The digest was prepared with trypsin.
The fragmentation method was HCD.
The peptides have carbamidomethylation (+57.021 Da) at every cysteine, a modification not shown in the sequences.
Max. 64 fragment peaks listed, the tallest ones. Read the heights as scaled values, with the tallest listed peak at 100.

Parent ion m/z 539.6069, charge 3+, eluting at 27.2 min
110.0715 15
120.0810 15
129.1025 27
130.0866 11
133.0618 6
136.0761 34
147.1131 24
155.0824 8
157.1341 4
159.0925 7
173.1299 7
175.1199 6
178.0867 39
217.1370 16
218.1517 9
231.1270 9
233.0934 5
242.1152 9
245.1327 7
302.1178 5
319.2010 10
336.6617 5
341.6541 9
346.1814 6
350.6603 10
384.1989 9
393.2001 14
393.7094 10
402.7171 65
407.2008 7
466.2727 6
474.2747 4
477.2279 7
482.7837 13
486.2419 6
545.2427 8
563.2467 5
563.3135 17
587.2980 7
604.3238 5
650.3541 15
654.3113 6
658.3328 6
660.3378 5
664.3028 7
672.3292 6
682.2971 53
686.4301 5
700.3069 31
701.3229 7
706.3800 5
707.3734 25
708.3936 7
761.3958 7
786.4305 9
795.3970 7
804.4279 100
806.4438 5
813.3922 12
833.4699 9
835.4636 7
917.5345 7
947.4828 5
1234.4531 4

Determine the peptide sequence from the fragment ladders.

Precursor record: m/z 539.6069 | charge 3+ | neutral mass 1615.799 Da.

Reading the y ions from the C-terminus, with water plus a proton (19.018) as the start:
y1 147.1131: +128.0953 = K
y2 218.1517: +71.0386 = A
y3 319.2010: +101.0493 = T
y4 466.2727: +147.0717 = F
y5 563.3135: +97.0408 = P
y6 650.3541: +87.0406 = S
y7 707.3734: +57.0193 = G
y8 804.4279: +97.0545 = P
Taking the last y ion from MH+ leaves 812.38 = an unassigned stretch

Beginning at a proton (1.007), read the b ions from the N-terminus:
b(n) 563.2467: +562.2394 = an unassigned stretch
b(n) 700.3069: +137.0602 = H
b(n) 813.3922: +113.0853 = L/I

These steps get as far as [gap 562.2394]HLPGSPFTAK, leaving the gaps open. Read L as L or I.

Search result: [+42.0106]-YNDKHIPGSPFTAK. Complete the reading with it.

562.2394 Da is [+42.0106]-YNDK, whose residues add up to 562.239.
Peptide mass: 1615.799 Da (calculated).

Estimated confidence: 0.99
Fragment ions: 110.0715 -> imm H | 120.0810 -> imm F | 129.1025 -> y1-18 | 130.0866 -> y1-17 | 136.0761 -> imm Y | 147.1131 -> y1 | 155.0824 -> PG internal | 178.0867 -> a1 | 218.1517 -> y2 | 242.1152 -> PGS internal | 302.1178 -> b2-18 | 319.2010 -> y3 | 341.6541 -> b5-18(2+) | 350.6603 -> b5(2+) | 393.7094 -> y8-18(2+) | 402.7171 -> y8(2+) | 407.2008 -> b6(2+) | 466.2727 -> y4 | 545.2427 -> b4-18 | 563.2467 -> b4 | 563.3135 -> y5 | 650.3541 -> y6 | 682.2971 -> b5-18 | 700.3069 -> b5 | 706.3800 -> y13(2+) | 707.3734 -> y7 | 804.4279 -> y8 | 813.3922 -> b6